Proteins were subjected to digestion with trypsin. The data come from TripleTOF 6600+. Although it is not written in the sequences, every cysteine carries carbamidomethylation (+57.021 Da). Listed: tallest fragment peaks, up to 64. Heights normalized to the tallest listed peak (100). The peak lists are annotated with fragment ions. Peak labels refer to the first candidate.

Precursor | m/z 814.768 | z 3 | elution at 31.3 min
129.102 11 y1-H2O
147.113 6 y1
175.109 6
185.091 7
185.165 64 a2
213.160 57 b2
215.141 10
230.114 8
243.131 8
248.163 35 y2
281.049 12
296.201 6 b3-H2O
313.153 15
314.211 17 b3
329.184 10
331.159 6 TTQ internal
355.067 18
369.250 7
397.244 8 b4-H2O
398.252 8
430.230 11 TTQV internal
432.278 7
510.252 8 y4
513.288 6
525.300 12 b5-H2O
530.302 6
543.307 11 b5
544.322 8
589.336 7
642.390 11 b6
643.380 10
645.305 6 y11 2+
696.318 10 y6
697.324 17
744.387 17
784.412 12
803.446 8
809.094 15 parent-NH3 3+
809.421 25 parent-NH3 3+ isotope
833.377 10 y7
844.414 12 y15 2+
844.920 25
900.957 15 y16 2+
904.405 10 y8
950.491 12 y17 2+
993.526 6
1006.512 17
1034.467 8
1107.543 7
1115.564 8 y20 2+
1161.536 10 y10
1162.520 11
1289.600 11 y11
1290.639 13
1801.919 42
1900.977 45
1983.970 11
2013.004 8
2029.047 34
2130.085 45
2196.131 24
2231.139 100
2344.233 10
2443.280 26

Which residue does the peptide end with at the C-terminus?
Lysine, K.

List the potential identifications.
VLTTQVLADIVKQEAHGEFDTK (prob. 99%)

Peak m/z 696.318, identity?
For m/z 696.318, the assignment is y6: the last 6 residues (GEFDTK), charge 1+.

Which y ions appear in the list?
y1, y2, y4, y6, y7, y8, y10, y11, y15, y16, y17 and y20.

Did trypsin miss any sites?
Cleavage did not occur after K12; the total is 1.

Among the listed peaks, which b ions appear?
b2, b3, b5 and b6.